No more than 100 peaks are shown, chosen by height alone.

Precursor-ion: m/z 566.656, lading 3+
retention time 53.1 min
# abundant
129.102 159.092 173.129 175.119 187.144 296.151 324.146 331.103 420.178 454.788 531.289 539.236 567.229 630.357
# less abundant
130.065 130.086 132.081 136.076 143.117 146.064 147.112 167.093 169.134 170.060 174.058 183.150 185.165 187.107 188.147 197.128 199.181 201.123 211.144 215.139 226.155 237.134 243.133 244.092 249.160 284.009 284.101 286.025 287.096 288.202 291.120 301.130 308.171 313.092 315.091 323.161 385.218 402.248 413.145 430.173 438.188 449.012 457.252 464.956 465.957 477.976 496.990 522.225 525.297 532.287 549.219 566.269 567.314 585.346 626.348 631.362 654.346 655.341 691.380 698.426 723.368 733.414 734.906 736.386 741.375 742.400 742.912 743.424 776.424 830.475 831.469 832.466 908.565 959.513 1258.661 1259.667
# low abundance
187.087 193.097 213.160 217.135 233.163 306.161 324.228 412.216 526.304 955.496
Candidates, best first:
* TLPKGQ(deam)LESIVENIR 98%
Modified residues: deamidation on Q6; Formula: C74H128N20O25; Backbone bonds with an ion: 12 of 14; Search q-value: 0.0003; Protein: ATP-dependent 6-phosphofructokinase, liver type (PFKL, P17858); Residues: 471-485; Neutral mass: 1696.946 Da; Residues the ladder does not order: T1-L2, P3-K4
What each peak is:
- y1+, 175.119
- a2+, 187.144
- a2+ isotope, 188.147
- b2-H2O+, 197.128
- b2+, 215.139
- b5++, 249.160
- y2+, 288.202
- y3-NH3+, 385.218
- y3+, 402.248
- internal-PKGQ(deam), 412.216
- y4+, 531.289
- b6+, 626.348
- y5+, 630.357
- y5+ isotope, 631.362
- internal-PKGQ(deam)LE, 654.346
- y13-H2O++, 733.414
- y13++, 742.400
- y7+, 830.475
- b9+, 955.496
- y8+, 959.513
- y11+, 1258.661
- y11+ isotope, 1259.667

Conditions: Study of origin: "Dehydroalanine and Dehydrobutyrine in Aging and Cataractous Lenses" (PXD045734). The sample was sourced from Homo sapiens. Recorded for this sample: material: lens fiber cells; extract: urea-insoluble fraction; lens region: cortex. Digestion protease: trypsin. The fragmentation method was HCD, and the measurements were made on Q Exactive.